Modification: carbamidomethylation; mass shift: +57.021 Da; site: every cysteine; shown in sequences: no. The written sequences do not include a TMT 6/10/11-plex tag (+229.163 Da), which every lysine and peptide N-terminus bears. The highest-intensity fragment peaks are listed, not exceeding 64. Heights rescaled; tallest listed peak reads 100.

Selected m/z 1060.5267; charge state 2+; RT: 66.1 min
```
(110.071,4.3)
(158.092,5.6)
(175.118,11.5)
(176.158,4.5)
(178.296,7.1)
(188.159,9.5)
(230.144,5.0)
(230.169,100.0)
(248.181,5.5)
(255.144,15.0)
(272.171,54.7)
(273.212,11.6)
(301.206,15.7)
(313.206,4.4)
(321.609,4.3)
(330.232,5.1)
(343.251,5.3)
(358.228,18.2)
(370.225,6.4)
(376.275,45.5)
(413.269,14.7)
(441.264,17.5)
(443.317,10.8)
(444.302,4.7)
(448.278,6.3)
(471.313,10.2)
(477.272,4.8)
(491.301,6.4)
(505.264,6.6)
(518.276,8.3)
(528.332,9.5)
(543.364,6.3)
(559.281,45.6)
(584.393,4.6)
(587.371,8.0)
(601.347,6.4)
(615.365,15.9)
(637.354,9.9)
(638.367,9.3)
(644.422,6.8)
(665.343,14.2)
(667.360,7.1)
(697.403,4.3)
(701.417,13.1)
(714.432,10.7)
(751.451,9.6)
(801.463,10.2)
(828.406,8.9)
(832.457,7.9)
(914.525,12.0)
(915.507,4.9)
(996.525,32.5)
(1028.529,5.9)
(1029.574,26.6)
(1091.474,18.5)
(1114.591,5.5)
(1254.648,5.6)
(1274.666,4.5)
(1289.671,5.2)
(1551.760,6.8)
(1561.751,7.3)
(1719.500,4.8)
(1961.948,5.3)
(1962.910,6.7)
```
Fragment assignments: 175.118 (y(1) +R); 272.171 (y(2) +P); 559.281 (y(5) +TGE); 1091.474 (y(10)); 301.206 (b(1) +A); 358.228 (b(2) +G); 471.313 (b(3) +L); 528.332 (b(4) +G); 615.365 (b(5) +S); 714.432 (b(6) +V); 801.463 (b(7) +S); 1029.574 (b(9) +LD); 158.092 (y(1)-NH3); 255.144 (y(2)-NH3); 273.212 (a(1)); 330.232 (a(2)); 443.317 (a(3)); 587.371 (a(5)); 230.169 (cleaved tag)
Leading candidate: AGLGSVSLDLCSGDTGEPR
Estimated confidence: almost certain, 99%
Chemical formula: C84[13C]4H147N24[15N]O33S | Mass error: -1.4 ppm | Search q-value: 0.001 | Order not shown by the fragments: L8-D9, L10-D14, T15-E17

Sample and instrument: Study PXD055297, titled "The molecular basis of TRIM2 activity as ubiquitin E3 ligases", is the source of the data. Organisms in this study: Homo sapiens and Mus musculus. Conditions of this sample: method: TMT isobaric labelling, high pH reversed-phase fractionation, nanoLC-MS/MS DDA; fraction: fraction 11. The digest was prepared with trypsin. Spectra were acquired by HCD fragmentation.